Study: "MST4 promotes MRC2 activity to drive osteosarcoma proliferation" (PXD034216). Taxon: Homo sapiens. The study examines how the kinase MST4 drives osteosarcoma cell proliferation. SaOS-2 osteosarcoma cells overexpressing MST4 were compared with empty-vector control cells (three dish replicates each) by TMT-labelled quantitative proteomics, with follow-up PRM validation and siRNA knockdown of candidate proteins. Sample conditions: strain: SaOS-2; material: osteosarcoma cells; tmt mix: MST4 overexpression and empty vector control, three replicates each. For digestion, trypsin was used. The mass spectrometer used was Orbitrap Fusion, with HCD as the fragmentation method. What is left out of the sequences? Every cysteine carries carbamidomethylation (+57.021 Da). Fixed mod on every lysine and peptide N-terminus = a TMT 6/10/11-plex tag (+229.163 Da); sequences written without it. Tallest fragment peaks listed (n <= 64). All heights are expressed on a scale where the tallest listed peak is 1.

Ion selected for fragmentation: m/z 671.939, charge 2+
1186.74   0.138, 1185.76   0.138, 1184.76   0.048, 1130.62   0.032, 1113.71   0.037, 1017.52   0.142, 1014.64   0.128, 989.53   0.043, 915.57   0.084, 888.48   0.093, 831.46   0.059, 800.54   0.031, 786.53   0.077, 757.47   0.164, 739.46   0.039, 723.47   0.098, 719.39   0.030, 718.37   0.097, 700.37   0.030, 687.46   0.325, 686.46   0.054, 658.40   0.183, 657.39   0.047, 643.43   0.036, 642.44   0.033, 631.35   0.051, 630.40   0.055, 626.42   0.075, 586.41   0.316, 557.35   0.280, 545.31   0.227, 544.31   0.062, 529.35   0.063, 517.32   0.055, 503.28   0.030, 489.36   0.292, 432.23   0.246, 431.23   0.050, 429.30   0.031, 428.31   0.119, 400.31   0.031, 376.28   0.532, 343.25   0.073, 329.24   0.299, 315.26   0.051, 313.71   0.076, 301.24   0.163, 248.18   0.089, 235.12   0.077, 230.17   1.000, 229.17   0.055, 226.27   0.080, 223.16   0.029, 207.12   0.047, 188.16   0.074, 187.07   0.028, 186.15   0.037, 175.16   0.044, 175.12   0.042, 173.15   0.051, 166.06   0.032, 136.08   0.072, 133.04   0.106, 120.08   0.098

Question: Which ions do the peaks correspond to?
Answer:
y1	376.28
y2	489.36
y3	586.41
y5	786.53
y6	915.57
y7	1014.64
b1	329.24
b2	428.31
b3	557.35
b5	757.47
b5-H2O	739.46
a1	301.24
a2	400.31
a3	529.35
cleaved tag	230.17

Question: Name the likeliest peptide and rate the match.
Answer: VVELSPLK
Reliability: 99%

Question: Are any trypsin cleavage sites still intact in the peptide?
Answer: None present.